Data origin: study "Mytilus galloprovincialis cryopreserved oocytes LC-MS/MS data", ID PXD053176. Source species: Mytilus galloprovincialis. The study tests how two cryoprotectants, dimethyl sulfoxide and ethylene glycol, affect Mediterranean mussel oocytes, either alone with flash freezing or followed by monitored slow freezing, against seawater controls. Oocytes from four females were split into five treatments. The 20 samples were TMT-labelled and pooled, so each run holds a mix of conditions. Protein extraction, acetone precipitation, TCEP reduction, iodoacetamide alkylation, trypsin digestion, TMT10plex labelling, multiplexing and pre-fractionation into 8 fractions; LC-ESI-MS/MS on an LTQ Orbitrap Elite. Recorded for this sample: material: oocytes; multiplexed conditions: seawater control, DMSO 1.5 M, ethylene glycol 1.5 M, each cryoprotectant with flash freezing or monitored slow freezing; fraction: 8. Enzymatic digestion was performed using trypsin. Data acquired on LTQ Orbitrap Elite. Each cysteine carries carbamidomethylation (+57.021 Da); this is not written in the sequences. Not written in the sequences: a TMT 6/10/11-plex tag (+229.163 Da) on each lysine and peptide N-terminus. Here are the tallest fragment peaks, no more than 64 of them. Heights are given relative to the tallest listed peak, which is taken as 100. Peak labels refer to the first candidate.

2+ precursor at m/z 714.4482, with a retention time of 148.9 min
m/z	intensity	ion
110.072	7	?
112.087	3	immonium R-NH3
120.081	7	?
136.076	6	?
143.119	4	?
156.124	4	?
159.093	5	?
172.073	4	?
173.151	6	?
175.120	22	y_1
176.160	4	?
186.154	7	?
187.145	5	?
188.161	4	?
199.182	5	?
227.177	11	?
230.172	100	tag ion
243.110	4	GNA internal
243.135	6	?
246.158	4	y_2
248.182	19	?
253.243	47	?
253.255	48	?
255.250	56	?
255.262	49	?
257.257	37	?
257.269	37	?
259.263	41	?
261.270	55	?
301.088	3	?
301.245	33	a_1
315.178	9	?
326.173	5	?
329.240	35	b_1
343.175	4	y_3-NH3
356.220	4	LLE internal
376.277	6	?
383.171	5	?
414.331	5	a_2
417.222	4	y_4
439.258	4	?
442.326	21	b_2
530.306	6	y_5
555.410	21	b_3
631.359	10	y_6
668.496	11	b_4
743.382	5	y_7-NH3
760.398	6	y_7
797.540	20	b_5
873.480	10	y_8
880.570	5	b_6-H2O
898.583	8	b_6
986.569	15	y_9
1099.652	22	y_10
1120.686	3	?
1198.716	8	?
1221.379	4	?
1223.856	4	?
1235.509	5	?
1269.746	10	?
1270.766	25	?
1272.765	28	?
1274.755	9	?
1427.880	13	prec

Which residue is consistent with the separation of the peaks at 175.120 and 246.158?
That is a gap of 71.038, so it matches alanine (A) (residue mass 71.037).

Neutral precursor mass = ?
1426.882 Da, obtained as 2 × (m/z − 1.00728).

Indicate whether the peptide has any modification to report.
No modifications to list.

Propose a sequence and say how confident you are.
1) VILLETLGNAR [firm]

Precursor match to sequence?
Against the calculated m/z of 714.4428, the error is +7.6 ppm.

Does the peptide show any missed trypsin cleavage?
Zero.

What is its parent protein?
SAP domain-containing protein (MGAL_10B004716, A0A8B6E8K0), residues 500 to 510; the same sequence is also encoded elsewhere (other genes: 4).

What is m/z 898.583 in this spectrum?
The identity of the m/z 898.583 peak is b_6: the first 6 residues (VILLET), charge 1+.